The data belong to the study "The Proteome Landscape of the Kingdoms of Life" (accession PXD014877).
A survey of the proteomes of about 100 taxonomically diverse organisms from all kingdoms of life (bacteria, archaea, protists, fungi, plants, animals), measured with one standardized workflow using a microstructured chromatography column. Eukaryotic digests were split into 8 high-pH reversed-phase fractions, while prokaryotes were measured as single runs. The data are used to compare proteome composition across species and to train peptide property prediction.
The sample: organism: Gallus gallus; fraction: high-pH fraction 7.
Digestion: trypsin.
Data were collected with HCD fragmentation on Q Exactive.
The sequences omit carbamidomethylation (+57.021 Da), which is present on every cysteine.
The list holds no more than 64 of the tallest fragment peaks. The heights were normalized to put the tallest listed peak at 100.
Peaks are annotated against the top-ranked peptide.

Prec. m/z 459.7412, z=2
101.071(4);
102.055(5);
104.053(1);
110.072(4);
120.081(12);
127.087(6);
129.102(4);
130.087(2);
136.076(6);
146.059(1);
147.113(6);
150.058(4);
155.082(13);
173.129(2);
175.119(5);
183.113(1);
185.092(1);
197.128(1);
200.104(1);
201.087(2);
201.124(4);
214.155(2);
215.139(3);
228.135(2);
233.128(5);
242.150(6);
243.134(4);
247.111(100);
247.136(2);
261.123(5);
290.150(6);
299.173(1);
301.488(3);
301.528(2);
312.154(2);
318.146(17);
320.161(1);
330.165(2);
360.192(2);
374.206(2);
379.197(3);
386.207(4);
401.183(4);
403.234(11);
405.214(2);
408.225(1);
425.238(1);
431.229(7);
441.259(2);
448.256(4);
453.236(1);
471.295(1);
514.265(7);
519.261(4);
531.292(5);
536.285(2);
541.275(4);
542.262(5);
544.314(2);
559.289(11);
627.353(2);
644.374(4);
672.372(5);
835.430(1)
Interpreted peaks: y1 (150.058) | y2 (247.111) | y3 (360.192) | b2 (155.082) | b3 (318.146) | b4 (431.229) | b5 (559.289) | b6 (672.372) | b5-18 (541.275) | b5-17 (542.262) | a2 (127.087) | a3 (290.150) | a4 (403.234) | a5 (531.292) | a6 (644.374) | int. IQ-28 (214.155) | int. PY-28 (233.128) | int. IQ (242.150) | int. PY (261.123) | int. PYI (374.206) | int. YIQ (405.214) | immonium Q (101.071) | immonium M (104.053) | immonium Y (136.076)
Best hit: GPYIQIPM - secure, 98%
Chemical formula: C43H67N9O11S | Theoretical neutral mass: 917.4681 Da | Explained intensity: 67% | Bonds covered: 6 of 7 | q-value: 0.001 | Stretches of unproven order: G1-P2